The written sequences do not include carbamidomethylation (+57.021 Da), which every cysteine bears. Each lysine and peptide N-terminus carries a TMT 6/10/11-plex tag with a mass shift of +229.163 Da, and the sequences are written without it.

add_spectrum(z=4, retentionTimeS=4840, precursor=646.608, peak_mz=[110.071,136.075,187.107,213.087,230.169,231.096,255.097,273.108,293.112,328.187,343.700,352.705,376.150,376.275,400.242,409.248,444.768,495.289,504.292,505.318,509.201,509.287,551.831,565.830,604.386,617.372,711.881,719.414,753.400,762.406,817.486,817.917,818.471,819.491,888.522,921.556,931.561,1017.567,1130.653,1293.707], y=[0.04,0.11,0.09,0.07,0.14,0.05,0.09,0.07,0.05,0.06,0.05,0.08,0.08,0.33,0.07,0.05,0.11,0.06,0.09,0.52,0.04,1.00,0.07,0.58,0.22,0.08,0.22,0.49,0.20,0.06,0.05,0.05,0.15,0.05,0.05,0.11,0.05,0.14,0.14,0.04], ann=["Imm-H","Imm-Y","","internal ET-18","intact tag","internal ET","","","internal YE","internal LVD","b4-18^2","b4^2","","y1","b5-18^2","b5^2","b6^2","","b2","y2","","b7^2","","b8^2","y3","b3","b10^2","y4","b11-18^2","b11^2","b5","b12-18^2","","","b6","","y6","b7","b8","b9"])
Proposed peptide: HHISIAEIYETELVDVEK
Chance of being right: 99%
Molecular formula: C111[13C]8H189N25[15N]2O36; Monoisotopic mass: 2582.3998 Da; Backbone bonds with an ion: 15 of 17; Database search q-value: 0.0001; Protein's organism: Mus musculus; Observed mass: 2582.403 Da

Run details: Species in the dataset: Homo sapiens and Mus musculus. Sample details: method: TMT isobaric labelling, high pH reversed-phase fractionation, nanoLC-MS/MS DDA; fraction: fraction 11. Cleaved with trypsin. Fragmentation = HCD.